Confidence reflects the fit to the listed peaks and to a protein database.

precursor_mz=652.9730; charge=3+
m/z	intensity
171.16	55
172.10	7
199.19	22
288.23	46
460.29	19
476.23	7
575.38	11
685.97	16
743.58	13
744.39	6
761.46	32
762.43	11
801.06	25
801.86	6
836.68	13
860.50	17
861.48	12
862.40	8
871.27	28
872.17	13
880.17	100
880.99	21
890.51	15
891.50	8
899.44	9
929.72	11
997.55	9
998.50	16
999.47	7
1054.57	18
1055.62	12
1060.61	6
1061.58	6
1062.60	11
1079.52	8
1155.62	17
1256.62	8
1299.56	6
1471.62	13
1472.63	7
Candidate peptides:
- VVSADDNTTGHVWDGDLR (secure, 99%)
Modified residues: none | Chemical formula: C82H125N25O31 | Monoisotopic mass: 1955.8973 Da | Error: -0.1 ppm
Fragment annotation:
288.23 y2 +LR
460.29 y4 +GD
575.38 y5 +D
761.46 y6 +W
860.50 y7 +V
997.55 y8 +H
1054.57 y9 +G
1155.62 y10 +T
1256.62 y11 +T
685.97 y12^2 +N
743.58 y13^2 +D
801.06 y14^2 +D
836.68 y15^2 +A
880.17 y16^2 +S
929.72 y17^2 +V
199.19 b2 +VV
1079.52 b11-H2O
171.16 a2
762.43 y6 13C
861.48 y7 13C
1055.62 y9 13C

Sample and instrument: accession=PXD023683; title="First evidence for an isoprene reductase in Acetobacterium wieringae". Sample details: organism: enrichment culture (Acetobacterium wieringae and Comamonas sp.); material: cells; medium: H2/bicarbonate minimal medium; treatment: no isoprene; time: 10 days. Digestion protease: trypsin. Instrument used: Orbitrap Fusion Lumos. Fragmentation used: HCD. Fragment masses are of low resolution, good to about 0.5 m/z.